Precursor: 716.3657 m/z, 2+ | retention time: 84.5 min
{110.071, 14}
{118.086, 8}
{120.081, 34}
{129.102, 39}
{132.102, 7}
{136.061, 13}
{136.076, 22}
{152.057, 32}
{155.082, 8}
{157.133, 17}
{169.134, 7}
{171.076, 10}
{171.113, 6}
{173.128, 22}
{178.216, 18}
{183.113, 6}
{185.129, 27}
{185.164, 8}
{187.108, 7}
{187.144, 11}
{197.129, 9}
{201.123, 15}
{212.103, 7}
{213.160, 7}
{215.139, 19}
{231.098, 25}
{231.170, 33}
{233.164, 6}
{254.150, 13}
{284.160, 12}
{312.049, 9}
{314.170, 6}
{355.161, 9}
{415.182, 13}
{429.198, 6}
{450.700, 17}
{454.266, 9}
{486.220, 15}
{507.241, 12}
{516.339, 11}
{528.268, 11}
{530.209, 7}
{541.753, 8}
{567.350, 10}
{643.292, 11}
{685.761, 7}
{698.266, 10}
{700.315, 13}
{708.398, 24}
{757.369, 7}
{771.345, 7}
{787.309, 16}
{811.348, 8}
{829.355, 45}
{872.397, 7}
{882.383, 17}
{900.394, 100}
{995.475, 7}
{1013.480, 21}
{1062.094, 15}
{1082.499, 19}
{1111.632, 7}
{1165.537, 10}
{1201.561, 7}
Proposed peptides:
1. IAEDVDGEALSTLV, probability 0.99
Modifications: none | Elemental formula: C61H102N14O25 | Monoisotopic mass: 1430.7141 Da | Mass error: +1.9 ppm | Share of listed intensity explained: 40% | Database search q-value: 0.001 | Species: Homo sapiens
What each peak is: y1 (118.09) | a2 (157.13) | b2 (185.13) | y2-H2O (213.16) | y2 (231.17) | b3 (314.17) | int AEDV (415.18) | b4 (429.20) | b5 (528.27) | b6 (643.29) | b7 (700.32) | b8-H2O (811.35) | b8 (829.36) | a9 (872.40) | b9-H2O (882.38) | b9 (900.39) | b10-H2O (995.48) | b10 (1013.48) | b11-H2O (1082.50) | b12 (1201.56)

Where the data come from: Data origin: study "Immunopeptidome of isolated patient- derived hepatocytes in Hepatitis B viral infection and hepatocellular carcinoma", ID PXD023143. Origin (species): Homo sapiens. The sample: extract: HLA-I bound peptides (immunoprecipitation). Keep in mind that nobody digested this sample with a protease before measuring it. Note that the data were acquired on Orbitrap Fusion Lumos with HCD fragmentation.